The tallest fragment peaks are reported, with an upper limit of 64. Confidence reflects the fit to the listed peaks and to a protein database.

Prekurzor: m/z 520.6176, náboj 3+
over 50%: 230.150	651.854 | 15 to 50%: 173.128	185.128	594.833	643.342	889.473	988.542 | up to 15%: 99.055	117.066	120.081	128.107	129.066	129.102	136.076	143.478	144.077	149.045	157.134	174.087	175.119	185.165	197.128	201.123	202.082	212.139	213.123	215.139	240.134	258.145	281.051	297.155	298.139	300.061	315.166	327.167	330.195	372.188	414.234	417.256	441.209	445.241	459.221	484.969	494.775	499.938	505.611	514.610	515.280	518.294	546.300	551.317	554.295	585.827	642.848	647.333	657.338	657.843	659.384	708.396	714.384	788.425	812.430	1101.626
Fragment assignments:
y(1) +R 175.12
y(3) +NK 417.26
y(4) +E 546.30
y(5) +L 659.38
y(5)(2+) 330.20
y(6) +E 788.43
y(7) +T 889.47
y(7)(2+) 445.24
y(8) +V 988.54
y(8)(2+) 494.78
y(9) +I 1101.63
y(9)(2+) 551.32
y(10)(2+) +S 594.83
y(11)(2+) +N 651.85
y(12)(2+) +L 708.40
b(2) +[+57.0215]-SL 258.15
b(3) +N 372.19
b(4) +S 459.22
y(10)-H2O(2+) 585.83
y(11)-H2O(2+) 642.85
y(11)-NH3(2+) 643.34
b(2)-H2O 240.13
b(4)-H2O 441.21
b(5)-H2O 554.30
a(1) 117.07
a(2) 230.15
p-H2O(3+) 514.61
internal-SI-CO 173.13
internal-NS-CO 174.09
internal-SI 201.12
internal-NS 202.08
internal-LNS-H2O 297.16
internal-LNS 315.17
internal-NSIV 414.23
Top hit: [+57.0215]-SLNSIVTELENKR (fairly high)
PTMs: carbamidomethylation on the N-terminus
Elemental formula: C65H114N20O24
Backbone bonds with an ion: 11 of 12
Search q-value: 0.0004
Species: Caenorhabditis elegans
Neutral mass: 1558.831 Da
Stretches of unproven order: N11-K12

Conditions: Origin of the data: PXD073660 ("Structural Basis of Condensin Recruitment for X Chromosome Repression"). Sample origin: Caenorhabditis elegans. The sample: treatment: BS3 cross-linking; dose: 0.5 mM BS3; extract: in-gel trypsin digest of cross-linked bands. The digest was prepared with trypsin. Tandem mass spectra were obtained on Orbitrap Ascend.